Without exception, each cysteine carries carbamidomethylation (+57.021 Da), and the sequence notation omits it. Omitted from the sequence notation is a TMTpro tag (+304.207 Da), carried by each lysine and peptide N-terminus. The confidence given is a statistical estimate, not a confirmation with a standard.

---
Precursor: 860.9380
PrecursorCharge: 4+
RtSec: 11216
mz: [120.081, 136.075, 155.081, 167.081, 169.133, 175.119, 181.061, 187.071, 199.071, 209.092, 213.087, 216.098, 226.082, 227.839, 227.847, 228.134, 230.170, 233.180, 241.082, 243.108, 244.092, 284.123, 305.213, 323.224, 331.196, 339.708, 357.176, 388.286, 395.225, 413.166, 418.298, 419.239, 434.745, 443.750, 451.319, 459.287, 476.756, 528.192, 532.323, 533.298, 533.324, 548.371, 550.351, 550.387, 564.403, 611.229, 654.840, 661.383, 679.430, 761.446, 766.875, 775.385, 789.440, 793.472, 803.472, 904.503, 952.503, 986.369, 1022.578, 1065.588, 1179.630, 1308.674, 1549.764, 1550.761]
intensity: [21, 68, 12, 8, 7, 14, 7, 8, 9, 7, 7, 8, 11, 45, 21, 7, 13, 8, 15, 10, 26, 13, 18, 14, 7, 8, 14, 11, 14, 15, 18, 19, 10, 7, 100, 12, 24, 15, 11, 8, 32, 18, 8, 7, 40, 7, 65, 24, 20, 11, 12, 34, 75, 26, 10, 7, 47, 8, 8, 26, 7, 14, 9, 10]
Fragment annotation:
451.319 → y1
564.403 → y2
679.430 → y3
793.472 → y4
1022.578 → y6
1549.764 → y11
775.385 → y11++
418.298 → b1
533.324 → b2
661.383 → b3
789.440 → b4
952.503 → b5
1065.588 → b6
1179.630 → b7
1308.674 → b8
904.503 → y5-NH3
766.875 → y11-NH3++
761.446 → a4
155.081 → int PG
187.071 → int GE
216.098 → int DQ-CO
228.134 → int LN
243.108 → int QN
244.092 → int DQ
284.123 → int EPG
357.176 → int LNE
413.166 → int EPGE
528.192 → int PGEED
136.075 → immonium Y
305.213 → tag ion
1550.761 → y11 isotope
ID: IDQQYLNEIVGGQEPGEEDTQNDLK (prob. 99%)
Mods: only the fixed ones
Share of listed intensity explained: 61%
Bond coverage: 14 of 24
Protein match: Pre-mRNA-splicing factor 18 (PRPF18, Q99633)
Species: Homo sapiens

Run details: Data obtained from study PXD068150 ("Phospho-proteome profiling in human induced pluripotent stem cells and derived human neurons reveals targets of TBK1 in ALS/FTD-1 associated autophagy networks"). Taxonomy: Homo sapiens. Sample details: method: TMTpro 18-plex, Orbitrap HCD MS2. The protease here was trypsin. Peptides were fragmented with HCD.